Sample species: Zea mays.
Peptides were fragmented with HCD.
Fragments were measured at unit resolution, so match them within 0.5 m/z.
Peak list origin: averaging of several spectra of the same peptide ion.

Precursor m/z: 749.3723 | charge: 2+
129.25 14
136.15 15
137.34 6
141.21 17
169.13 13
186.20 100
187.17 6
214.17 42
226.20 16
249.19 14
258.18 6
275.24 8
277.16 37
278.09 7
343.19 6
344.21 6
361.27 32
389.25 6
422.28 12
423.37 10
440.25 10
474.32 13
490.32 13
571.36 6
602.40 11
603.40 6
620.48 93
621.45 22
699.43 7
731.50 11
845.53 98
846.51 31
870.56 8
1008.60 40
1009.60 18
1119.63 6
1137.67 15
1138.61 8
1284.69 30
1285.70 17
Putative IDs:
- NVFEYPQPTFQK - 99%
Molecular formula: C71H100N16O20; Intensity explained: 78%; Backbone bonds with an ion: 7 of 11; Stretches of unproven order: N1-V2, P6-Q7, P8-T9, Q11-K12
Peak assignments: 186.20 (a2), 845.53 (y7), 620.48 (y5), 214.17 (b2), 1008.60 (y8), 361.27 (b3), 846.51 (y7 isotope), 1284.69 (y10), 621.45 (y5 isotope), 1009.60 (y8 isotope), 1285.70 (y10 isotope), 136.15 (imm Y), 1137.67 (y9), 129.25 (y1-18), 490.32 (b4), 422.28 (y3), 731.50 (y6-17), 602.40 (y5-18), 1138.61 (y9 isotope), 275.24 (y2), 344.21 (b3-17), 1119.63 (y9-18), 258.18 (y2-17), 343.19 (b3-18)